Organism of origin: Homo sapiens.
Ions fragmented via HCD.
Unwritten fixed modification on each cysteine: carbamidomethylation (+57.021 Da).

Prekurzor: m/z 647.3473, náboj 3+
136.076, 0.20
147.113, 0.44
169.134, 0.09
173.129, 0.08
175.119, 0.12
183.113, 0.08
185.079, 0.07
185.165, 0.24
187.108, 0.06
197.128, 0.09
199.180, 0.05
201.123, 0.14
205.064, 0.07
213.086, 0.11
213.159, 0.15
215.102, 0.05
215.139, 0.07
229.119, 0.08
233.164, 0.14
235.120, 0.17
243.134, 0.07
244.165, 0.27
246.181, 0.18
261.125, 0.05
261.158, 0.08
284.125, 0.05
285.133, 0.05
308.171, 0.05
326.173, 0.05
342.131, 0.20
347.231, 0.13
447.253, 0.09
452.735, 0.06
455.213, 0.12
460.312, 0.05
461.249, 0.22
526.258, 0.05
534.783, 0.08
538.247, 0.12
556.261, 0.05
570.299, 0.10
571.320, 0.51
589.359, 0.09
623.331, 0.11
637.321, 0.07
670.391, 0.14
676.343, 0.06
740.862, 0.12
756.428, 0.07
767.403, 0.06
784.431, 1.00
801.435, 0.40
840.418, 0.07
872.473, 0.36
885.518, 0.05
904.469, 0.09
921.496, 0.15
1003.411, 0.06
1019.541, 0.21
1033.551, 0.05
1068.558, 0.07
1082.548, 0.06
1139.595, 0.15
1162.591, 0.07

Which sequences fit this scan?
RVSLDVNHFAPDELTVK (prob. 99%)

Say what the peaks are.
147.113 y1+, 173.129 int SL-CO, 183.113 int SL-H2O, 187.108 int VS, 197.128 int LT-H2O, 201.123 int SL, 213.086 int PD, 215.102 int DV, 215.139 int LT, 229.119 int LD, 243.134 int EL, 246.181 y2+, 284.125 int APD, 285.133 int HF, 342.131 int PDE, 347.231 y3+, 452.735 b8-NH3++, 455.213 int PDEL, 460.312 y4+, 461.249 b8++, 534.783 b9++, 556.261 int PDELT, 570.299 b10++, 571.320 b5+, 589.359 y5+, 670.391 b6+, 676.343 b12++, 740.862 b13++, 767.403 b7-NH3+, 784.431 b7+, 801.435 y7+, 872.473 y8+, 904.469 b8-NH3+, 921.496 b8+, 1019.541 y9+, 1068.558 b9+, 1139.595 b10+

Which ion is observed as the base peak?
At m/z 784.431 the ion is b7+, which denotes the first 7 residues (RVSLDVN), charge 1+.

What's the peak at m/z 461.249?
m/z 461.249 corresponds to b8++, i.e. the first 8 residues (RVSLDVNH), charge 2+.

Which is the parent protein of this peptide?
Heat shock protein beta-1 (HSPB1, P04792), residues 96 to 112.